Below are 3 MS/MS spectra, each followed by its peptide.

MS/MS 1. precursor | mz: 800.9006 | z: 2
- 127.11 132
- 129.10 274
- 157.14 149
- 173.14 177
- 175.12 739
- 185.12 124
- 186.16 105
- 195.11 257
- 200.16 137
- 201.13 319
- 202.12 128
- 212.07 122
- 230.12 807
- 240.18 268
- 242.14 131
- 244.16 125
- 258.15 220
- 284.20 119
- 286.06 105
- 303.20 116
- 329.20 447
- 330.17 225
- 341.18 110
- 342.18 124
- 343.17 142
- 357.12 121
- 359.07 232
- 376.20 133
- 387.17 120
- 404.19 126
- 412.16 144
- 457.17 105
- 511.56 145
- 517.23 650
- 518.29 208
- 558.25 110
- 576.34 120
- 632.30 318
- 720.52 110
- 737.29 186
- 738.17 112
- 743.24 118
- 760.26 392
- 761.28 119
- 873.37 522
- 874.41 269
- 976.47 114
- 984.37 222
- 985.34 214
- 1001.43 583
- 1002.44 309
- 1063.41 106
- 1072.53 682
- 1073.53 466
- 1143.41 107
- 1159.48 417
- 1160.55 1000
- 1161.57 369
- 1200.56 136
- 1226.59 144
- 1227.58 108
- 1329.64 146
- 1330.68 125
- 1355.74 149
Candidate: TQEK[Acetyl]AQLQDLNDR, 0.99
Error: +0.9 ppm
Observed mass: 1599.787 Da
Peaks accounted for: 175.12: y1; 404.19: y3; 517.23: y4; 632.30: y5; 760.26: y6; 873.37: y7; 1001.43: y8; 1072.53: y9; 230.12: b2; 359.07: b3; 157.14: y1-18; 387.17: y3-17; 743.24: y6-17; 212.07: b2-18; 341.18: b3-18; 342.18: b3-17; 518.29: y4 M+1; 761.28: y6 M+1; 874.41: y7 M+1; 1002.44: y8 M+1; 1073.53: y9 M+1

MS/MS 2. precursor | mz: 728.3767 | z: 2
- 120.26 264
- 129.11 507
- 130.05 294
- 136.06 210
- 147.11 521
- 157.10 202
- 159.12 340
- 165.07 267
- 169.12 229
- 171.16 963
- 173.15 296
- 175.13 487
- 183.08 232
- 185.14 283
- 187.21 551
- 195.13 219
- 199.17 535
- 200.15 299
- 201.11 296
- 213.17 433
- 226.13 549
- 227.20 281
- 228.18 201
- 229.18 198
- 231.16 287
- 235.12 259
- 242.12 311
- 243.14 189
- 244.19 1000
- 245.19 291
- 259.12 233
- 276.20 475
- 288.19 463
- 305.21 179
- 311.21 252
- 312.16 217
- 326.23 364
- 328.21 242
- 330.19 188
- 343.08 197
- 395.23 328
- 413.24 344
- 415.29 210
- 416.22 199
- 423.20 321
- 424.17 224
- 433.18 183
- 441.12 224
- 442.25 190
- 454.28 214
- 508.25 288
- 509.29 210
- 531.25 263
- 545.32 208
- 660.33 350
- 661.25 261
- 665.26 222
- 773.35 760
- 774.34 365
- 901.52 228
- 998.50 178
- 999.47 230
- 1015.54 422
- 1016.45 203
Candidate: [Gln->pyro-Glu]-QDTINKLENELR, 0.99
Error: +1.6 ppm
Observed mass: 1454.739 Da
Peaks accounted for: 175.13: y1; 288.19: y2; 531.25: y4; 660.33: y5; 773.35: y6; 901.52: y7; 1015.54: y8; 508.25: y8^2; 328.21: b3; 441.12: b4; 157.10: y1-18; 998.50: y8-17; 423.20: b4-18; 665.26: b6-18; 199.17: a2; 774.34: y6 M+1; 1016.45: y8 M+1

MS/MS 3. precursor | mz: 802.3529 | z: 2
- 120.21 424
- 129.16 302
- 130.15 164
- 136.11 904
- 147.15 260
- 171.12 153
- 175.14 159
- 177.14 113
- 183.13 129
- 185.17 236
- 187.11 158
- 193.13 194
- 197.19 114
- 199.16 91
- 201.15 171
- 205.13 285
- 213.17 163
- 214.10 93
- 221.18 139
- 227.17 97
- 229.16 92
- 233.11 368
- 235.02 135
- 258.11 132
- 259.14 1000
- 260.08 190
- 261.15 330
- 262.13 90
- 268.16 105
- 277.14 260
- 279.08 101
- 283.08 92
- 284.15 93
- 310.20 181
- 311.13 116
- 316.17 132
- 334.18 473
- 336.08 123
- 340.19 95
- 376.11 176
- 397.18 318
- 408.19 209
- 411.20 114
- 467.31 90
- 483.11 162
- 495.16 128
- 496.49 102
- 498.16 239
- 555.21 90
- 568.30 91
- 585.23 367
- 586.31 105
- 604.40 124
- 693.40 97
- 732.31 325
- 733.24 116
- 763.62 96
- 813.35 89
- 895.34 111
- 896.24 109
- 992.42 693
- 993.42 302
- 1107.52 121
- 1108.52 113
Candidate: [Acetyl]-SFGYDPYFSTSYK, 0.99
Error: +2.1 ppm
Observed mass: 1602.691 Da
Peaks accounted for: 147.15: y1; 310.20: y2; 397.18: y3; 498.16: y4; 585.23: y5; 732.31: y6; 895.34: y7; 992.42: y8; 1107.52: y9; 277.14: b2; 334.18: b3; 129.16: y1-18; 568.30: y5-17; 259.14: b2-18; 316.17: b3-18; 120.21: imm. F; 136.11: imm. Y; 586.31: y5 M+1; 733.24: y6 M+1; 993.42: y8 M+1

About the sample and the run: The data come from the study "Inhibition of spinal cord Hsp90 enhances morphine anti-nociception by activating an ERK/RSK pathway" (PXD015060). The sample is from Mus musculus. Acquisition instrument: Orbitrap Fusion Lumos. Fragment masses are of low resolution, good to about 0.5 m/z.